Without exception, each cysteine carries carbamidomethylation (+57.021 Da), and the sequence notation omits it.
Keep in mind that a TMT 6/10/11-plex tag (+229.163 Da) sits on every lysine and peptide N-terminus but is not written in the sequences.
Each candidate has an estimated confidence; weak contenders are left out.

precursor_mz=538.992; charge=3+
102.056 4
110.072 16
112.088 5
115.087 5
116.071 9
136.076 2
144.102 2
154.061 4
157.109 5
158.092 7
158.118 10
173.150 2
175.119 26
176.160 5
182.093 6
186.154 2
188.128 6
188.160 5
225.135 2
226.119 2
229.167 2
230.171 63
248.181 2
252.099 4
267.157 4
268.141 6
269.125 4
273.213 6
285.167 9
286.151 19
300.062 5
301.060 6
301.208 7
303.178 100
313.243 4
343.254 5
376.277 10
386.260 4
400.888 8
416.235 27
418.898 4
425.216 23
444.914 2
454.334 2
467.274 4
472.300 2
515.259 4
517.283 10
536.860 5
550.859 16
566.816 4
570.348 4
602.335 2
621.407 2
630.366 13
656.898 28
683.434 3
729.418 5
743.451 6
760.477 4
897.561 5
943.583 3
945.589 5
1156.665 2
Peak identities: y(1) = 175.119, y(2) = 303.178, y(4) = 515.259, b(1) = 301.208, b(2) = 416.235, b(3) = 517.283, b(4) = 630.366, b(5) = 743.451, b(6)²⁺ = 550.859, b(8)²⁺ = 656.898, y(1)-H2O = 157.109, y(1)-NH3 = 158.092, y(2)-H2O = 285.167, y(2)-NH3 = 286.151, a(1) = 273.213, internal-KPD = 570.348, internal-LKPD = 683.434, imm(R-NH3) = 112.088, tag ion = 230.171
Best match: ADTLLKPDQR (very high, 99%)
Formula: C65[13C]8H125N17[15N]2O21; Bond coverage: 8 of 9; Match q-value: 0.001; Protein match: Titin (Ttn, A2ASS6); Residues the ladder does not order: P7-D8

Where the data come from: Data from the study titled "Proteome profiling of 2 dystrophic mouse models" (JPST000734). The material is from Mus musculus. Conditions of this sample: strain: C57BL/6 background; material: tibialis anterior muscle; health: mixed: healthy and Duchenne muscular dystrophy models; time: 16 weeks of age; multiplexed genotypes: wild type, mdx, mdx52 (3 mice each); fraction: IEF fraction 72. Proteins were digested with trypsin. Precursors were fragmented using HCD; instrument: Q Exactive.